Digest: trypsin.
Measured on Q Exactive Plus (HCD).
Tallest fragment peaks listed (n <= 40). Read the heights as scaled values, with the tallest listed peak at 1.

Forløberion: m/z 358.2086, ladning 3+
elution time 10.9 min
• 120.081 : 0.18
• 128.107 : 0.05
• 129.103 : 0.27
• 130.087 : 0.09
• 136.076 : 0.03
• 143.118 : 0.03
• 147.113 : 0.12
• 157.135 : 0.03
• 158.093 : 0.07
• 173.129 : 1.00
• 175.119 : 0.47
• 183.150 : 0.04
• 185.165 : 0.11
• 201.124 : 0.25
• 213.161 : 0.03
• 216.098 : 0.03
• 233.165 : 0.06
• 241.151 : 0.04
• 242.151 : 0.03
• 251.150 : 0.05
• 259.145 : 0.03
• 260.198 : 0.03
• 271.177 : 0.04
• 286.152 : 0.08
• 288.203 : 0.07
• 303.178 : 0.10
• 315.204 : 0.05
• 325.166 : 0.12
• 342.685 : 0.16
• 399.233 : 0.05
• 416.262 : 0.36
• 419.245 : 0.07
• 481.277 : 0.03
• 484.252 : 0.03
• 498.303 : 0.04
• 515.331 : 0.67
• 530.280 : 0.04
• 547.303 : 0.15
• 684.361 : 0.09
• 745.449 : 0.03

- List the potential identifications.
  KFLHQMIR (0.99)

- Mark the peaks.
  120.081 F immonium; 158.093 y1-17; 175.119 y1; 259.145 b2-17; 271.177 y2-17; 288.203 y2; 342.685 y5(2+); 419.245 y3; 530.280 y4-17; 547.303 y4; 684.361 y5

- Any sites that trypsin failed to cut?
  1 in total, after K1.